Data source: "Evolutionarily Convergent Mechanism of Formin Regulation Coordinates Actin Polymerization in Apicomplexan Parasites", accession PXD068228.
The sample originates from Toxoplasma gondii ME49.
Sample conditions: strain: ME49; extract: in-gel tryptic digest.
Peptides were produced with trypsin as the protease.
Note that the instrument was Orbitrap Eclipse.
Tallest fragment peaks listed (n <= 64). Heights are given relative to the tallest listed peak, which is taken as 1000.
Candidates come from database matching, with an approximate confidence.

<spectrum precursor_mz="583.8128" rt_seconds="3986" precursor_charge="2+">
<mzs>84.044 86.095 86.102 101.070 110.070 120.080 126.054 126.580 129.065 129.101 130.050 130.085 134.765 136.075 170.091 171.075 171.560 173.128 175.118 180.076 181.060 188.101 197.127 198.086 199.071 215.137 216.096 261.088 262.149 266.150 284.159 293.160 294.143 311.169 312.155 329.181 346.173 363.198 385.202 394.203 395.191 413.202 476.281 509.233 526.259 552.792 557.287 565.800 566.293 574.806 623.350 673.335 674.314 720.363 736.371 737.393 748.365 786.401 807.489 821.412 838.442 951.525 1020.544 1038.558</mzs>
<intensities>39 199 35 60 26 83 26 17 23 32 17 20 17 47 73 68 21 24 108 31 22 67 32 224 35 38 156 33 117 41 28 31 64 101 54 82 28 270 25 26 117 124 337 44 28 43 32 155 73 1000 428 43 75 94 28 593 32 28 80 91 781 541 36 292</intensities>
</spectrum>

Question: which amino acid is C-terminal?
Residue: arginine (R).

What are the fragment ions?
574.806 = parent-H2O++; 838.442 = y7; 737.393 = y6; 951.525 = y8; 623.350 = y5; 476.281 = y4; 1038.558 = y9; 363.198 = y3; 198.086 = b2-H2O; 86.095 = L/I immonium; 216.096 = b2; 413.202 = b4-NH3; 262.149 = y2; 175.118 = y1; 311.169 = b3-H2O; 720.363 = y6-NH3; 821.412 = y7-NH3; 120.080 = F immonium; 329.181 = b3; 674.314 = b6-NH3; 188.101 = a2; 101.070 = a1; 312.155 = b3-NH3; 673.335 = b6-H2O; 84.044 = Q-NH3 immonium; 215.137 = internal LT; 1020.544 = y9-H2O; 199.071 = b2-NH3; 197.127 = internal LT-H2O; 346.173 = y3-NH3; 526.259 = b5-H2O

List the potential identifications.
QSLTNFLTSR
Reliability: 0.99

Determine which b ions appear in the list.
b2 and b3.

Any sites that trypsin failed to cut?
None were missed.

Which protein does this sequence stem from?
RNA helicase (TGME49_221660, S8GJH3), residues 1614 to 1623.